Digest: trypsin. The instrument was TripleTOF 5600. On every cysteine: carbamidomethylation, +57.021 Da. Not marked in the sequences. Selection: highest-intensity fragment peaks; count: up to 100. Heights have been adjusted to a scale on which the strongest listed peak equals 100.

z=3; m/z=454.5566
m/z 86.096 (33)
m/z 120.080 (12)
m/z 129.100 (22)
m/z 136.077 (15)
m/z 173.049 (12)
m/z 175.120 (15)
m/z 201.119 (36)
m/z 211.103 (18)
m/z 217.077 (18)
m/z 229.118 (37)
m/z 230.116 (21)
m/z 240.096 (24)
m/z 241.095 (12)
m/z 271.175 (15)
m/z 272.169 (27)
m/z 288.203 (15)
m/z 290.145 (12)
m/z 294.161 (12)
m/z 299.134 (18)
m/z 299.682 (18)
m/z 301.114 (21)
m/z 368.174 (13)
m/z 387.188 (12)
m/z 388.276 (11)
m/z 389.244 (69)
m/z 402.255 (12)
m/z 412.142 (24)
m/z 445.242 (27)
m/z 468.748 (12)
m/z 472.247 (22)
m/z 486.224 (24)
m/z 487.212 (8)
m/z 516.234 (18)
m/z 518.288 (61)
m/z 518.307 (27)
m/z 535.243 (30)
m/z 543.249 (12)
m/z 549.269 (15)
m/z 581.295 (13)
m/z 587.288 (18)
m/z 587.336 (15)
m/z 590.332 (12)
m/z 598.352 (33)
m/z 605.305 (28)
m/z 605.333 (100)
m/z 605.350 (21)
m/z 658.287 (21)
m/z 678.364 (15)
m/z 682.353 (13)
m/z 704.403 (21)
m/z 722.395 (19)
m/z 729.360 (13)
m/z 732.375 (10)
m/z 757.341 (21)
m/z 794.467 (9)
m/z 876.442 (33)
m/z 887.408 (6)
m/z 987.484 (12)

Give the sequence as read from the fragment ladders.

At charge 3+, a precursor m/z of 454.5566 gives a neutral mass of 1360.648 Da.

y series, read from the C-terminus, starting from water plus a proton (19.018):
y1 175.120: +156.102 = R
y2 288.203: +113.083 = L/I
y3 389.244: +101.041 = T
y4 518.288: +129.044 = E
y5 605.333: +87.045 = S
y6 704.403: +99.070 = V
y8 876.442: +172.039 = a gap that fits D + G (order open)
Gap between the last y ion and the whole peptide (MH+): 485.21 = residues left unassigned

b series (read from the N-terminus; start 1.007, a proton):
b2 229.118: +228.111 = a gap that fits D + L/I, or E + V, or M + P (order open)
b4 486.224: +257.106 = a gap that fits A + W, or E + Q (order open)
b5 543.249: +57.025 = G
b7 757.341: +214.092 = a gap that fits D + V (order open)

The complement of y 704.403 lies 115.01 from b 543.249: D

Reading, N- to C-terminus: [228.111][257.106]GDVSETLR (unresolved stretches are given as masses). L is written for L/I.

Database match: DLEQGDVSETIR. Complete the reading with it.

DL weighs 228.111, for the gap of 228.111.
EQ weighs 257.101, for the gap of 257.106.
The peptide's calculated mass is 1360.647 Da.

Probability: 0.99
Annotation:
86.096: immonium L/I
175.120: y1
229.118: b2
271.175: y2-NH3
288.203: y2
294.161: y5-H2O++
301.114: internal QGD
389.244: y3
486.224: b4
518.288: y4
543.249: b5
605.333: y5
704.403: y6
757.341: b7
876.442: y8
987.484: y9-NH3